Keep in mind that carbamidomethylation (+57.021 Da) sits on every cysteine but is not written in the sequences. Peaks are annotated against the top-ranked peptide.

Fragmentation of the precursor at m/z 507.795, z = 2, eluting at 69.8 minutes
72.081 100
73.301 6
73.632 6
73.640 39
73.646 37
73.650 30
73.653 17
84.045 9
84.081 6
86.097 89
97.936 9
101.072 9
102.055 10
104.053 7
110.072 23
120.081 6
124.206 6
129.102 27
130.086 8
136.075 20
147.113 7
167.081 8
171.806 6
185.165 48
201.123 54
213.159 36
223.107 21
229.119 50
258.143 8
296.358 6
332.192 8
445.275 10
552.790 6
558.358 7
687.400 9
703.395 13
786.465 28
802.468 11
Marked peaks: y1 +K (147.113) | y3 +GQ (332.192) | y4 +L (445.275) | y5 +I (558.358) | y6 +E (687.400) | y7 +V (786.465) | b2 +VE (229.119) | y1-H2O (129.102) | y1-NH3 (130.086) | y2-NH3 (258.143) | a2 (201.123) | imm(V) (72.081) | imm(E-H2O) (84.045) | imm(K-NH3) (84.081) | imm(L/I) (86.097) | imm(Q) (101.072) | imm(E) (102.055)
Plausible peptides:
1) VEVEILGQK (99%)
Modifications: none
Backbone bonds with an ion: 6 of 8
Source protein: Dimethylglycine dehydrogenase, mitochondrial (NEMVEDRAFT_v1g243380, A7S7H8)
Residues: 831-839
Order not fixed by the main ion series: V1-E2, G7-Q8

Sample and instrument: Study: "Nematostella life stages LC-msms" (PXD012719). Sample species: Nematostella vectensis. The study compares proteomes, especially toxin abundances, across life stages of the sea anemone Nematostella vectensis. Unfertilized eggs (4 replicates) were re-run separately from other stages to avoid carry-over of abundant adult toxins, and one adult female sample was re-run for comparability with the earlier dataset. Proteolysis: trypsin. The instrument in this experiment was Q Exactive; ions were fragmented by HCD.